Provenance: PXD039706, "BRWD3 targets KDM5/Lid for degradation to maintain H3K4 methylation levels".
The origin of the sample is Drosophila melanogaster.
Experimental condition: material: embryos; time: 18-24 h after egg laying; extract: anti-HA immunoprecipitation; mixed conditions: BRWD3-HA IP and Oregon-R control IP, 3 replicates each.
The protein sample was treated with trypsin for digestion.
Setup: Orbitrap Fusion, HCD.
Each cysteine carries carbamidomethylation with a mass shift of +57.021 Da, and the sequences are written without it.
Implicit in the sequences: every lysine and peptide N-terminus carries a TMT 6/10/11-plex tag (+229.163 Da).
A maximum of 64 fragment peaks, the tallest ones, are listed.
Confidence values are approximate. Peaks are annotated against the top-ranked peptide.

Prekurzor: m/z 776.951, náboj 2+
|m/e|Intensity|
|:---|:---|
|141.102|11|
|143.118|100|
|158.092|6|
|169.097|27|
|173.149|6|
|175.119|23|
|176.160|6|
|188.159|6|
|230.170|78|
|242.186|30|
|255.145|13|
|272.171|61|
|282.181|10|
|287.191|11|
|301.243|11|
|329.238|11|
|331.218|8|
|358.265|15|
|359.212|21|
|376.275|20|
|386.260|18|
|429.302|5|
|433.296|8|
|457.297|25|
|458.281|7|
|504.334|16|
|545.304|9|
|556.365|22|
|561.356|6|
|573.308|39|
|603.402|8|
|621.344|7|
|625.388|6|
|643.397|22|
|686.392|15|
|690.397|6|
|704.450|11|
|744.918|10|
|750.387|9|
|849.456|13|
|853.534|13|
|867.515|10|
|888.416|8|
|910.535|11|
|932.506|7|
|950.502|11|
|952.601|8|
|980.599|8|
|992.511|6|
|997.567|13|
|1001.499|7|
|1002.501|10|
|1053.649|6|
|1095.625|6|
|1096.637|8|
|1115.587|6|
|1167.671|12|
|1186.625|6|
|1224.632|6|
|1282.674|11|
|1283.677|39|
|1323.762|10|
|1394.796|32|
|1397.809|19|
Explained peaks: whole tag = 230.17, a1+ = 331.22, y1-H2O+ = 358.27, b1+ = 359.21, y1+ = 376.28, b2+ = 458.28, y2+ = 504.33, b3+ = 573.31, y3+ = 603.40, b4+ = 686.39, y4+ = 704.45, b5+ = 849.46, y5+ = 867.52, b6+ = 950.50, y6+ = 980.60, y7+ = 1095.63, y7+ 13C = 1096.64
Putative peptide: EVDLYTVQK
Posterior probability: 99%
Modifications: only the fixed ones | Theoretical neutral mass: 1551.8914 Da | Backbone bonds with an ion: 8 of 8 | Neutral mass: 1551.887 Da | Order taken from the database: none